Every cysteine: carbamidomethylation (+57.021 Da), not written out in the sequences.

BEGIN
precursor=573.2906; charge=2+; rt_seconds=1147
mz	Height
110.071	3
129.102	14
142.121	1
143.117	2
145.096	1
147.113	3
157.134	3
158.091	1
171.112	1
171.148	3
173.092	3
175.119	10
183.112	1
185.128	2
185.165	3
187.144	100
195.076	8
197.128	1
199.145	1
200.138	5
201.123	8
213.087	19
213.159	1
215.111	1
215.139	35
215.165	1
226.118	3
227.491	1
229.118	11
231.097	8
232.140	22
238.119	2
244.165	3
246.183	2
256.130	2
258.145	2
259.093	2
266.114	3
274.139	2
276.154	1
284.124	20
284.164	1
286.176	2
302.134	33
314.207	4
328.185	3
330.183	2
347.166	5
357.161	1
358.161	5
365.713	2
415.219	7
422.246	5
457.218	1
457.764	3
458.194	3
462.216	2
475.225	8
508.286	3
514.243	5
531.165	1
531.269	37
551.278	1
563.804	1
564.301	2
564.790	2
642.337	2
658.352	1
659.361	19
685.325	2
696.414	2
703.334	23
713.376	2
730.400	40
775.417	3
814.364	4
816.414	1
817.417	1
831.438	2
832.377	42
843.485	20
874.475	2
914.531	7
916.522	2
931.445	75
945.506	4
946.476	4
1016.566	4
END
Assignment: TIVEEVQDGR
Reliability: almost certain, 99%
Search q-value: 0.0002; Residues whose order the peaks leave open: T1-I2, E5-V6
Ion assignments: 175.119: y1 | 232.140: y2 | 347.166: y3 | 475.225: y4 | 703.334: y6 | 832.377: y7 | 931.445: y8 | 215.139: b2 | 314.207: b3 | 158.091: y1-NH3 | 215.111: y2-NH3 | 457.218: y4-H2O | 458.194: y4-NH3 | 685.325: y6-H2O | 814.364: y7-H2O | 197.128: b2-H2O | 187.144: a2 | 185.165: int IV-CO | 201.123: int VE-CO | 213.159: int IV | 229.118: int VE | 231.097: int EE-CO | 259.093: int EE | 358.161: int VEE

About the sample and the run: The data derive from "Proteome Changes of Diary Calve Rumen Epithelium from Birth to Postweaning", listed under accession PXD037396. Species of origin: Bos taurus. The digestion used trypsin. Mass spectrometer Q Exactive HF, fragmentation HCD.